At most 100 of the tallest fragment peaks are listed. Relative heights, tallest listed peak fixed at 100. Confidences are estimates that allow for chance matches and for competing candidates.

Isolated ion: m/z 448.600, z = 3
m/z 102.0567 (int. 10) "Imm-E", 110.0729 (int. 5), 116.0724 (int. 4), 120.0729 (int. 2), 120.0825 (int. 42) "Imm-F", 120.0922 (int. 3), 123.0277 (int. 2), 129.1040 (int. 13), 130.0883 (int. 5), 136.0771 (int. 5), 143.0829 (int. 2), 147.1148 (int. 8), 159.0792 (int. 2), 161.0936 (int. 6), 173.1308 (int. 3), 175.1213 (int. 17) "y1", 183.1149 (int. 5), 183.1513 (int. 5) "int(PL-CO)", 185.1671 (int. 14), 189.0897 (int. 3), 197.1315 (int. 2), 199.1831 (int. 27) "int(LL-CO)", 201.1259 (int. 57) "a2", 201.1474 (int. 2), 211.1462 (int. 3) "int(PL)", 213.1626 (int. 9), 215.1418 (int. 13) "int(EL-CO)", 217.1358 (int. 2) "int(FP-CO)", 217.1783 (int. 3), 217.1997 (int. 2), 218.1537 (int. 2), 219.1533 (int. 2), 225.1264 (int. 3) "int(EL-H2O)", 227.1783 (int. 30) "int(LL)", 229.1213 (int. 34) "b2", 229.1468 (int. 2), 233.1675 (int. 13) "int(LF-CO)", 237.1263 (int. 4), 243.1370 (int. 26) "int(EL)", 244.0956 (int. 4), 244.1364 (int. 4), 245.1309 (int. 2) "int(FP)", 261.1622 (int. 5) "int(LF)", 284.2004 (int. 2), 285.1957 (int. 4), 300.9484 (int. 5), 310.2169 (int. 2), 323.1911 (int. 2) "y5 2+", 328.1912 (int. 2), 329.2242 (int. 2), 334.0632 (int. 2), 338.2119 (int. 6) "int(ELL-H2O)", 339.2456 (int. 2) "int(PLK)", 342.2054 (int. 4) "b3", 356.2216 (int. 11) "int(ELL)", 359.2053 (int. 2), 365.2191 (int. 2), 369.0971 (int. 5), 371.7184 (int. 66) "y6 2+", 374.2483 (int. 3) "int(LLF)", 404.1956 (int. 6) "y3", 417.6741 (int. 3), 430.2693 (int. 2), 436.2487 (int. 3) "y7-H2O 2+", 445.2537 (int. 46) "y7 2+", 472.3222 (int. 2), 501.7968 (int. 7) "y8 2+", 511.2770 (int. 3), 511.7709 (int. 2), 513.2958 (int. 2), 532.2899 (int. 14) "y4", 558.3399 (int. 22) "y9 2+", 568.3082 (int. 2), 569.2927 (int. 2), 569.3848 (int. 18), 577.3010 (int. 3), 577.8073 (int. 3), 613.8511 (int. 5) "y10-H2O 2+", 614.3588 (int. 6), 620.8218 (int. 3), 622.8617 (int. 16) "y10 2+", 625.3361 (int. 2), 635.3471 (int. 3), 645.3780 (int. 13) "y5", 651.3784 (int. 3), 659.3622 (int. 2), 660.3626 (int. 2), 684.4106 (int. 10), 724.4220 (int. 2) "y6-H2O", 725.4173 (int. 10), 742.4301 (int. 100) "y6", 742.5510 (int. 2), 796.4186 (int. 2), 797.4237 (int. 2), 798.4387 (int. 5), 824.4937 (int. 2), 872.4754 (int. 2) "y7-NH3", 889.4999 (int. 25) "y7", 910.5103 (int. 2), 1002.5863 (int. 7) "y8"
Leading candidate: VELLFPLKNDR
Chance of being right: 99%
Mods: none
Formula: C62H102N16O17
Explained intensity: 73%
Backbone bonds with an ion: 9 of 10
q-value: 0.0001
Order not fixed by the main ion series: N9-D10

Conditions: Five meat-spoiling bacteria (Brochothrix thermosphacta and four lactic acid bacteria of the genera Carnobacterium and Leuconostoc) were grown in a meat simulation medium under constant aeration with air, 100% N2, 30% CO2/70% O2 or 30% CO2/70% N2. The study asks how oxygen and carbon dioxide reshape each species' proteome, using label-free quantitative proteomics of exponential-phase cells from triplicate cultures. Conditions of this sample: material: bacterial cells; medium: meat simulation medium; time: exponential growth phase. Digested with trypsin. Instrument: Q Exactive HF-X (fragmentation by HCD).